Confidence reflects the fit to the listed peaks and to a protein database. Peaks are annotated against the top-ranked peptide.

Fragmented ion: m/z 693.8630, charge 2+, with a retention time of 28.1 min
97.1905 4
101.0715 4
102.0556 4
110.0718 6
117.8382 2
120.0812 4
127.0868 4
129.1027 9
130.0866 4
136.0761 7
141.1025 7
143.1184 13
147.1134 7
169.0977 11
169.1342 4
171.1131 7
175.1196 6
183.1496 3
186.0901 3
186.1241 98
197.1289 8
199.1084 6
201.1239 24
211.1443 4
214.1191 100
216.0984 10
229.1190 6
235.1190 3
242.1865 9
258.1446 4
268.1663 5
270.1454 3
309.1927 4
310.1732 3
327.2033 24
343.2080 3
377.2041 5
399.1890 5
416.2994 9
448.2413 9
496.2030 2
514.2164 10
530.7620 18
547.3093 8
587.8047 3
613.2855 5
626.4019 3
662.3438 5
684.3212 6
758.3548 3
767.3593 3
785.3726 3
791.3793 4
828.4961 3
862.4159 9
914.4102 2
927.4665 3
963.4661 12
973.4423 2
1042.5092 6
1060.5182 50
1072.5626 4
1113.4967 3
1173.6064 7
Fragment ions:
102.0556  E immonium
129.1027  y1-H2O
130.0866  y1-NH3
143.1184  int(VA-CO)
147.1134  y1
171.1131  int(VA)
183.1496  int(LP-CO)
186.1241  a2
199.1084  int(PT)
211.1443  int(LP)
214.1191  b2
258.1446  y2-H2O
270.1454  int(PTA)
309.1927  b3-H2O
310.1732  b3-NH3
327.2033  b3
377.2041  y3
399.1890  int(PTAE)
448.2413  y4
514.2164  int(PTAED)
530.7620  y10^2
547.3093  y5
613.2855  int(PTAEDV)
662.3438  y6
791.3793  y7
862.4159  y8
963.4661  y9
1042.5092  y10-H2O
1060.5182  y10
1173.6064  y11
Candidate sequences: {"NVLPTAEDVATEK": "high, 99%"}
Modified residues: none; Formula: C59H99N15O23; Monoisotopic mass: 1385.7038 Da; Bond coverage: 10 of 12

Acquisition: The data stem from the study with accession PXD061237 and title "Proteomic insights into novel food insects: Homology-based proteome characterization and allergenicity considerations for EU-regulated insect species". Protein cleavage by trypsin. The peptides were measured on Q Exactive HF.